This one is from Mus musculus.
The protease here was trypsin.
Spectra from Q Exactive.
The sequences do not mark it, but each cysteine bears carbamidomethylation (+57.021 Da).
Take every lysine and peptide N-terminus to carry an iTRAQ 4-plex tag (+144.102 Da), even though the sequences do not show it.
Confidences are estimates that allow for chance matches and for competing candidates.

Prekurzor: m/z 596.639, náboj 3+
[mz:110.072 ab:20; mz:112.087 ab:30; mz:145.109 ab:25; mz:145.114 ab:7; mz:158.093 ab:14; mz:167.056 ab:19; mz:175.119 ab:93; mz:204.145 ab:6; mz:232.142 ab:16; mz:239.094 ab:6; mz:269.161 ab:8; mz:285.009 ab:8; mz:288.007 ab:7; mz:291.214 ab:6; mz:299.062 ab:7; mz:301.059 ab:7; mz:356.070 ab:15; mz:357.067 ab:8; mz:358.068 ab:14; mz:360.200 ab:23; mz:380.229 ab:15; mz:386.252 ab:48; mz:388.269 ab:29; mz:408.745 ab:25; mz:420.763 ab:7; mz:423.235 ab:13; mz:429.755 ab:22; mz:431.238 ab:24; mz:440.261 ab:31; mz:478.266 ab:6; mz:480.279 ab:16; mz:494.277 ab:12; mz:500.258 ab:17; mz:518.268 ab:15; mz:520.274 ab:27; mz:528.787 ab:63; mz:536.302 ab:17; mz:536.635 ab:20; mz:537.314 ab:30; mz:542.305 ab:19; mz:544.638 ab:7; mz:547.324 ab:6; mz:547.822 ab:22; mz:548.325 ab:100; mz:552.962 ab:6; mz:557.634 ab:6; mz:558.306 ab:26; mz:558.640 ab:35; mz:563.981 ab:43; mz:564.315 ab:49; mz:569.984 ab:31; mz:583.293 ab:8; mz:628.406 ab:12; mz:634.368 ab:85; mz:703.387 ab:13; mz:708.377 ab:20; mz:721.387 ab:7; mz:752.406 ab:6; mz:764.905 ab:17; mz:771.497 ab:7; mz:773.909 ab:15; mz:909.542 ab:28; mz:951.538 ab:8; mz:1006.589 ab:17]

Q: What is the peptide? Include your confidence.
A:
#1 SNSLRRES[+79.9663]PPPPAR, near certain, 98%

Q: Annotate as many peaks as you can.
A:
175.119: y1
634.368: y6
528.787: b8-98^2+
564.315: p-98^3+ isotope
563.981: p-98^3+
440.261: y4
537.314: y5
112.087: imm. R-17
145.109: tag ion
429.755: b6^2+
232.142: b1
158.093: y1-17
703.387: y7-98
423.235: y4-17
494.277: b7^2+
269.161: y5^2+
204.145: a1

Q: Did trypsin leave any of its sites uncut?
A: The number of missed sites is 2: after R5 and R6.

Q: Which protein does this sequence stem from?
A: Serine/threonine-protein kinase PAK 4 (Pak4, Q8BTW9), residues 97 to 110.

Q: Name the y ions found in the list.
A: y1, y4, y5 and y6.

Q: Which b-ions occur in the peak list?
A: b1, b6 and b7.